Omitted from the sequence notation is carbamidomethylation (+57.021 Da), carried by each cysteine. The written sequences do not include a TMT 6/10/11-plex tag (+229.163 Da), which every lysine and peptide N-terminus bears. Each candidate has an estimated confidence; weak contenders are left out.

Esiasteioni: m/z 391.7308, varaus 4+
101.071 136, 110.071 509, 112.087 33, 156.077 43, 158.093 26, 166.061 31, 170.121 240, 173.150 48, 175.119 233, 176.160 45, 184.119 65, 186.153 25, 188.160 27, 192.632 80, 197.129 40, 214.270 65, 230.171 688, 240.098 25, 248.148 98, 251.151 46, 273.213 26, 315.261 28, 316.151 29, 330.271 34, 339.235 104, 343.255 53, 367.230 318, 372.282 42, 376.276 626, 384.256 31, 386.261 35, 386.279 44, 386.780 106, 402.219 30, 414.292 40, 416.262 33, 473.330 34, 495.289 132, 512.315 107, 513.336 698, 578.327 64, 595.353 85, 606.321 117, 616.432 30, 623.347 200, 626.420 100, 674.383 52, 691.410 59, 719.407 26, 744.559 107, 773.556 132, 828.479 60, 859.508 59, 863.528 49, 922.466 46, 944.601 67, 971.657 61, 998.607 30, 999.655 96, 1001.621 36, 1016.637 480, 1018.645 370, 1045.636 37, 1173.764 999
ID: HQQLSDLHK 0.99
Modifications: only the fixed ones; Formula: C63[13C]8H116N18[15N]2O19; Precursor error: +0.4 ppm; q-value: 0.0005; Stretches of unproven order: S5-D6
What each peak is: 376.276 is y1 +K, 513.336 is y2 +H, 626.420 is y3 +L, 828.479 is y5 +SD, 367.230 is b1 +H, 184.119 is b1(2+), 495.289 is b2 +Q, 248.148 is b2(2+), 623.347 is b3 +Q, 606.321 is b3-NH3, 719.407 is b4-NH3, 339.235 is a1, 595.353 is a3, 316.151 is LSD internal, 101.071 is imm. Q, 110.071 is imm. H, 230.171 is intact tag

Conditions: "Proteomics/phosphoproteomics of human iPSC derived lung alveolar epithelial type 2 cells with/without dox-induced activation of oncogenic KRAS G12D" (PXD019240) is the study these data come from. The biological source of the sample is Homo sapiens. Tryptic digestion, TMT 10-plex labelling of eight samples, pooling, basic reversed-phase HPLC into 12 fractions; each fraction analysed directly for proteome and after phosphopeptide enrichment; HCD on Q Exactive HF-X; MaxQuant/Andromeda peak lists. Protease used: trypsin. Data acquired on Q Exactive HF-X. Multiply charged fragments may be listed at their singly charged m/z, since the data were charge-deconvoluted.